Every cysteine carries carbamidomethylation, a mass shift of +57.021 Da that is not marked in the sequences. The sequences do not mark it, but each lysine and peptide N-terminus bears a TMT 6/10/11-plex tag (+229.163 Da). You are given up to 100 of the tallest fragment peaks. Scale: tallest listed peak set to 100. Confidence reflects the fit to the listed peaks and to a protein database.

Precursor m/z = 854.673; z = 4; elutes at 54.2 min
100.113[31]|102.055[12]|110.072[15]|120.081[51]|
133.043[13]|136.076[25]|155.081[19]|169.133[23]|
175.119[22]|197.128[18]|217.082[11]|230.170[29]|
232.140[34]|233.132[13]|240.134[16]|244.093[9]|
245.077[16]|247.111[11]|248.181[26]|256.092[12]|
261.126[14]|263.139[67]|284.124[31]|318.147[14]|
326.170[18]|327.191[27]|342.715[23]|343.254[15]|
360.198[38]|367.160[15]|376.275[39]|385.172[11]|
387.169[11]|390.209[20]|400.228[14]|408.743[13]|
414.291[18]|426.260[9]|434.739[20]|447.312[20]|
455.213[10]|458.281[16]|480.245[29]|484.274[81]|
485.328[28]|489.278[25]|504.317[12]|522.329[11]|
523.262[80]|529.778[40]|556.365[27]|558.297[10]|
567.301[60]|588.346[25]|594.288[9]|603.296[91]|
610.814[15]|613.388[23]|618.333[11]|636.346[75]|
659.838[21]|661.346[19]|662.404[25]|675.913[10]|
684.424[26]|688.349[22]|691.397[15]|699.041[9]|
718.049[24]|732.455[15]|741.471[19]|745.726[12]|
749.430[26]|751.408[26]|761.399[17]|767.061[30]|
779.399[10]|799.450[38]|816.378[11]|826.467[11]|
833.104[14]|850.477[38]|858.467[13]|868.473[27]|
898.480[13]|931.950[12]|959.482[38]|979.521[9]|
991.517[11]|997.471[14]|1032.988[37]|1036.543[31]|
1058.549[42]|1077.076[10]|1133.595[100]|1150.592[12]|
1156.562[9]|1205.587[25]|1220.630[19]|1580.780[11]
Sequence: AIAAGADCVM[Oxidation]IGSLFAGTDESPGETILYQGR
Match confidence: almost certain
Molecular formula: C144[13C]4H236N37[15N]O50S2; Monoisotopic mass: 3414.6638 Da; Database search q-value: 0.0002; Measured neutral mass: 3414.663 Da; Residues whose order the peaks leave open: A1-I2, I11-E20
Peak assignments:
ion	m/z
immonium E	102.055
immonium F	120.081
immonium C(cam)	133.043
immonium Y	136.076
y1	175.119
intact tag	230.170
y2	232.140
internal-GAD	244.093
internal-PGE	284.124
internal-M[Oxidation]IG	318.147
y3	360.198
internal-PGET	385.172
b2	414.291
b3	485.328
y4	523.262
b4	556.365
y10-18^2	558.297
y10^2	567.301
y11^2	610.814
b5	613.388
y5	636.346
b6	684.424
y6	749.430
b7	799.450
y7	850.477
b8	959.482
y8	979.521
y9	1036.543
b9	1058.549
y10	1133.595
b10	1205.587
y11	1220.630

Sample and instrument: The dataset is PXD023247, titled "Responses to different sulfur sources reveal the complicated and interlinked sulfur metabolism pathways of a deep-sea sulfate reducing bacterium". This one is from Oceanidesulfovibrio marinus. Sample conditions: run type: fraction series; strain: CS1; material: cells. Protease for the digest: trypsin. The peptide ions were fragmented by HCD; the mass spectrometer was Q Exactive Plus.